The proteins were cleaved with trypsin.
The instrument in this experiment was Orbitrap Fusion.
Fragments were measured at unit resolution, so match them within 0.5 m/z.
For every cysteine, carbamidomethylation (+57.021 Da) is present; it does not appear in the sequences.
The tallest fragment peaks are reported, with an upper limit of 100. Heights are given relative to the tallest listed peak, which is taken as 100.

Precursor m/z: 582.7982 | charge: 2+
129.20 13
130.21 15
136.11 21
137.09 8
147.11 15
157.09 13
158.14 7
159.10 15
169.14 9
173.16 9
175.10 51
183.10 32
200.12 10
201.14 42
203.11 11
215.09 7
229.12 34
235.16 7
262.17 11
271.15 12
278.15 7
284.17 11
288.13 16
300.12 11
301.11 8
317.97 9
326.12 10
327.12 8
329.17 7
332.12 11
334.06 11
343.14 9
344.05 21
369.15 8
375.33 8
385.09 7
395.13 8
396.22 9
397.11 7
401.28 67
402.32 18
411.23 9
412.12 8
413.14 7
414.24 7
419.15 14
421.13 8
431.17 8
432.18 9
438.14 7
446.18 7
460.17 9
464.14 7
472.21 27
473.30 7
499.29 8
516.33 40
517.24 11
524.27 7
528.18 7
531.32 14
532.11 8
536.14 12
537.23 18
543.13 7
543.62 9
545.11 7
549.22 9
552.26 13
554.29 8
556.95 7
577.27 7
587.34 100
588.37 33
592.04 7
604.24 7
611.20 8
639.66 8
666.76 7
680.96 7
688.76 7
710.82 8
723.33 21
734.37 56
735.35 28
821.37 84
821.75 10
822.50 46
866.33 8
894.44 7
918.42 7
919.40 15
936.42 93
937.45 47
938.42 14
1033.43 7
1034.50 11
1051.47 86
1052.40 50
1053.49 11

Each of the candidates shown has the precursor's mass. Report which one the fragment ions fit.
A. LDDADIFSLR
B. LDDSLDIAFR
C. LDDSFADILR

Choice C (LDDSFADILR). Matched b and y ions per candidate: 10 for A, 9 for B and 13 for C.

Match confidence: 0.99
Fragment matches:
  587.34 y5
  936.42 y8
  1051.47 y9
  821.37 y7
  401.28 y3
  734.37 y6
  175.10 y1
  1052.40 y9+i
  937.45 y8+i
  201.14 a2
  516.33 y4
  229.12 b2
  588.37 y5+i
  735.35 y6+i
  344.05 b3
  402.32 y3+i
  288.13 y2
  919.40 y8-NH3
  157.09 y1-H2O
  271.15 y2-NH3
  1034.50 y9-NH3
  517.24 y4+i
  326.12 b3-H2O
  411.23 y7²⁺
  499.29 y4-NH3
  431.17 b4
  918.42 y8-H2O
  1033.43 y9-H2O